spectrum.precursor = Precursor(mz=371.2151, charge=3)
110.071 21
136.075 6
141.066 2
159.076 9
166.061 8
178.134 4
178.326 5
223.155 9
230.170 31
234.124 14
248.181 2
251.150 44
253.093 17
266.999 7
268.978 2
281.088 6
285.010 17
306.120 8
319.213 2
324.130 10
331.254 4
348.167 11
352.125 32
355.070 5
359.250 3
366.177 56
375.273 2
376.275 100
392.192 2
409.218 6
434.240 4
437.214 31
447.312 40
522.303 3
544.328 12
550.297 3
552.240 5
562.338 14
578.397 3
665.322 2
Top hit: LHDALDAK(tmt)
Conf.: almost certain, 99%
Mods: a TMT 6/10/11-plex tag on K8 | Calculated mass: 1110.6236 Da | Backbone bonds with an ion: 6 of 7 | Organism: Homo sapiens | Neutral mass: 1110.623 Da
Peak labels: 376.275 = y_1, 447.312 = y_2, 562.338 = y_3, 251.150 = b_2, 366.177 = b_3, 437.214 = b_4, 550.297 = b_5, 665.322 = b_6, 359.250 = y_1-NH3, 544.328 = y_3-H2O, 348.167 = b_3-H2O, 223.155 = a_2, 409.218 = a_4, 522.303 = a_5, 253.093 = HD internal, 324.130 = HDA internal, 110.071 = immonium H, 230.170 = tag ion

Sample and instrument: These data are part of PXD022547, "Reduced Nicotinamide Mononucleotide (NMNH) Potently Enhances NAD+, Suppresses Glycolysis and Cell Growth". Source species: Homo sapiens. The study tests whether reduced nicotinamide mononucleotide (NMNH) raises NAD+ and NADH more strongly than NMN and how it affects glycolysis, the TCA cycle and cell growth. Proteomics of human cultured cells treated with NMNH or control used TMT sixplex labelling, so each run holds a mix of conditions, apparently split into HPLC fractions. Conditions of this sample: material: cultured cells. Enzymatic digestion was performed using trypsin. Spectra from Orbitrap Fusion Lumos, fragmentation method HCD.